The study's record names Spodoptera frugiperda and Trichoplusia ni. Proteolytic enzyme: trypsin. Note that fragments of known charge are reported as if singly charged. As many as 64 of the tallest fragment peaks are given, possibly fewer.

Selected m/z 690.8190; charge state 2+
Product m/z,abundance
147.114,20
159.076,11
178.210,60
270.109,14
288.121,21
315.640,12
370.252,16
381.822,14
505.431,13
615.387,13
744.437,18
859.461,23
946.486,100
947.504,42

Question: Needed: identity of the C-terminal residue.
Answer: Lysine [K].

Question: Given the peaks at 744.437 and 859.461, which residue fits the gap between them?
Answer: Difference 115.024, in line with aspartate (D) (residue mass 115.027).

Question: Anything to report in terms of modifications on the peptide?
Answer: Yes, it is modified: oxidation on M4.

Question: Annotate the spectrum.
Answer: 147.114 [y1+ +K]; 615.387 [y5+]; 744.437 [y6+ +E]; 859.461 [y7+ +D]; 946.486 [y8+ +S]; 288.121 [b3+ +DAT]; 270.109 [b3-H2O+]; 159.076 [a2+]

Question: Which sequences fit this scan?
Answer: DATM(+15.99)SDENIQIK
ID confidence: confident, 99%